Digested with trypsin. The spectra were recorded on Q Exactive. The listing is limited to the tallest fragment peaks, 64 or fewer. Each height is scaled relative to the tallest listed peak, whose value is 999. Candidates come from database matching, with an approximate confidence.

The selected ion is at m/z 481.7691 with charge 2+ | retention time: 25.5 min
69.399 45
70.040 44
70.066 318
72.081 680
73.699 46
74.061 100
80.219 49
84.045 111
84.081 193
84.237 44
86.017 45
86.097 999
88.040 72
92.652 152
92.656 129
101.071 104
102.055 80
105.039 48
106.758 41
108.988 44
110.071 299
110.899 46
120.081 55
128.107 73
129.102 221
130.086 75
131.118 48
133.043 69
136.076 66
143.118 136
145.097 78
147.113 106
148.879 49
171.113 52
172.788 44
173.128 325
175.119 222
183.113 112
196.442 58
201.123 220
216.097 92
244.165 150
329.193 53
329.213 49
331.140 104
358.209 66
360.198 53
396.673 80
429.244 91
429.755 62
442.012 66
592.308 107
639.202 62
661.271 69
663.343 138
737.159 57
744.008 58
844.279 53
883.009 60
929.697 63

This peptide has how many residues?
Its length is 9 residues.

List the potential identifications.
VTVAYANPK
ID confidence: firm, 99%

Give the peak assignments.
147.113 = y1 | 244.165 = y2 | 358.209 = y3 | 429.244 = y4 | 592.308 = y5 | 663.343 = y6 | 201.123 = b2 | 129.102 = y1-H2O | 130.086 = y1-NH3 | 183.113 = b2-H2O | 173.128 = a2 | 70.066 = imm P | 72.081 = imm V | 74.061 = imm T | 84.081 = imm K-NH3 | 136.076 = imm Y

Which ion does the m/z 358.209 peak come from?
Ion y3 is the peak at m/z 358.209: the last 3 residues (NPK), charge 1+.

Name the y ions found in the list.
y1, y2, y3, y4, y5 and y6.

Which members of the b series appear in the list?
b2.